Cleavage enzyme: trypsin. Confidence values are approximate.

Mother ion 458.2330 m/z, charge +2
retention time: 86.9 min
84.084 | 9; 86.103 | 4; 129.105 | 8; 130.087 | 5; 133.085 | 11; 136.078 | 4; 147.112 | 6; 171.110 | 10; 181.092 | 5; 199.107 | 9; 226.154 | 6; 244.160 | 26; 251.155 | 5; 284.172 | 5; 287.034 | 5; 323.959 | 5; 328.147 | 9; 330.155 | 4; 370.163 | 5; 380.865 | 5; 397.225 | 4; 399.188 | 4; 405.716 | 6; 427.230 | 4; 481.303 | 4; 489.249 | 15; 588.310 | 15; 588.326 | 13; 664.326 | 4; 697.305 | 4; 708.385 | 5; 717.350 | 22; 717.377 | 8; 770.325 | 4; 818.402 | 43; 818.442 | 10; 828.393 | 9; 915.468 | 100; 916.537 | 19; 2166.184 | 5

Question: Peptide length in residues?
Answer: 8 residues in total.

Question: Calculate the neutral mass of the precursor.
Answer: Computed: 914.451 Da. Method: (m/z − 1.00728) × 2.

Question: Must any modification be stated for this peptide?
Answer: No modification to report.

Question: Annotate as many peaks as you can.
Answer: 147.112 (y1), 244.160 (y2), 489.249 (y4), 588.310 (y5), 717.350 (y6), 818.402 (y7), 199.107 (b2), 328.147 (b3), 130.087 (y1-17), 226.154 (y2-18), 171.110 (a2)

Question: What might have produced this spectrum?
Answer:
1. PTEVMNPK: 99%

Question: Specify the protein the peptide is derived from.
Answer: 3-oxoacyl-[acyl-carrier-protein] synthase 2 (A0A2Z2P6C6, Helicobacter pylori), residues 58 to 65 (not unique: other genes encoding it, 37).

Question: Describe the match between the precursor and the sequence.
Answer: The m/z calculates to 458.2339, so the error is -1.9 ppm.

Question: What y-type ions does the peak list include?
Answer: y1, y2, y4, y5, y6 and y7.

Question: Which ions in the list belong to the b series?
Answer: b2 and b3.